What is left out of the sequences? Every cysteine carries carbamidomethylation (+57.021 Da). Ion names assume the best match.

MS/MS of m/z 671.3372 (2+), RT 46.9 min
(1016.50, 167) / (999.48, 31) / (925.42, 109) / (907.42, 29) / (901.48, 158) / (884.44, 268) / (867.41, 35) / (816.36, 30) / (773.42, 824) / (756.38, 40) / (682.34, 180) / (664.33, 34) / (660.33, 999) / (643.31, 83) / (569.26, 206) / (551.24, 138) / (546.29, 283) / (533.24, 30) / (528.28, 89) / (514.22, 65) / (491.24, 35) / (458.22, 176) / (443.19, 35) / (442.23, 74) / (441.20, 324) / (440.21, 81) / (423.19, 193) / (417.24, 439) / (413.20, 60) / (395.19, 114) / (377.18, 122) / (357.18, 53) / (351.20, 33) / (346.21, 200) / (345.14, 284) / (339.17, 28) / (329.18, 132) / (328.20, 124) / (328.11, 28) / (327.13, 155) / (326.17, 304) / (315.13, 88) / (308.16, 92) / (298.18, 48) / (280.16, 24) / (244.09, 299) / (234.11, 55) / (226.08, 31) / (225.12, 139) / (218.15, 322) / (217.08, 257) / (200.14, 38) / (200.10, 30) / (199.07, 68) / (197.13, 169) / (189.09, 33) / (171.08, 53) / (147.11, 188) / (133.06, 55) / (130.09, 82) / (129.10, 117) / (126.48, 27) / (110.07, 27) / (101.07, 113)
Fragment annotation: 101.07 Q immonium, 129.10 y1-H2O, 130.09 y1-NH3, 147.11 y1, 189.09 internal TD-CO, 197.13 a2, 199.07 internal TD-H2O, 200.10 internal AQ, 200.14 y2-H2O, 217.08 internal TD, 218.15 y2, 225.12 b2, 244.09 internal DQ, 298.18 a3, 308.16 b3-H2O, 315.13 internal NEA, 326.17 b3, 327.13 internal TDQ-H2O, 328.20 y3-H2O, 329.18 y3-NH3, 345.14 internal TDQ, 346.21 y3, 357.18 internal DQL, 413.20 a4, 417.24 y4, 423.19 b4-H2O, 441.20 b4, 442.23 y8-H2O^2, 443.19 internal NEAQ, 458.22 internal LTDQ, 528.28 y5-H2O, 546.29 y5, 551.24 b5-H2O, 569.26 b5, 643.31 y6-NH3, 660.33 y6, 664.33 b6-H2O, 682.34 b6, 773.42 y7, 884.44 y8-NH3, 901.48 y8, 907.42 b8-H2O, 925.42 b8, 999.48 y9-NH3, 1016.50 y9
Likeliest peptide: [Gln->pyro-Glu]-QLTDQLNEAQAK
Conf.: secure, 99%
PTMs: cyclisation to pyroglutamate on the N-terminus; Calculated mass: 1340.6572 Da; Cleavages seen: 10 of 11; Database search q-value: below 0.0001; From protein: C-CAP/cofactor C-like domain-containing protein (SMACR_03695, A0A8S9A1S2); Residues: 83-94; Species: Sordaria macrospora; Precursor neutral mass: 1340.660 Da

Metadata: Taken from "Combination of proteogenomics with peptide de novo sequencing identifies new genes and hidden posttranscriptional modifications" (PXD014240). The sample comes from Sordaria macrospora. The peptides result from digestion with trypsin.